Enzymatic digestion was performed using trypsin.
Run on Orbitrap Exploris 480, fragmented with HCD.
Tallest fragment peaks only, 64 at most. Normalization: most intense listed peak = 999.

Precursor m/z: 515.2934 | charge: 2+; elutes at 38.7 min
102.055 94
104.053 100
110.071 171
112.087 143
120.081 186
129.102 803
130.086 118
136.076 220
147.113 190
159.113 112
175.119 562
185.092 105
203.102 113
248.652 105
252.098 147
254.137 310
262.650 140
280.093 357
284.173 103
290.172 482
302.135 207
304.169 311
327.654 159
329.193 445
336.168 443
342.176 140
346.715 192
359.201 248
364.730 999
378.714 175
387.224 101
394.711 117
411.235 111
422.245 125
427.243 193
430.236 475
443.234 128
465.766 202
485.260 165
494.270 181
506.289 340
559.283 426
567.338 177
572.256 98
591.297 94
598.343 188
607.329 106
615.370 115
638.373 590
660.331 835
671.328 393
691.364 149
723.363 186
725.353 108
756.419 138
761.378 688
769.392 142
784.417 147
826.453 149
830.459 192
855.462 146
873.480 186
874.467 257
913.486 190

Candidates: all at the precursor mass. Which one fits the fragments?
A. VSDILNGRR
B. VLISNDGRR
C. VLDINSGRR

(A)

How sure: 99%
Annotated peaks:
112.087,immonium R-NH3
159.113,a2
175.119,y1
302.135,b3
364.730,y6 2+
422.245,y7 2+
465.766,y8 2+
485.260,y4-NH3
506.289,p-H2O 2+
598.343,y5-NH3
615.370,y5
826.453,y7-NH3
855.462,b8
913.486,y8-NH3
Likely also present: VGRNPM(ox)ITTEAPSR, 3+, precursor 515.60. Ions: b4 427.243, y5 559.283, y6 660.331, b6 671.328, y7 761.378, b7 784.417, y8 874.467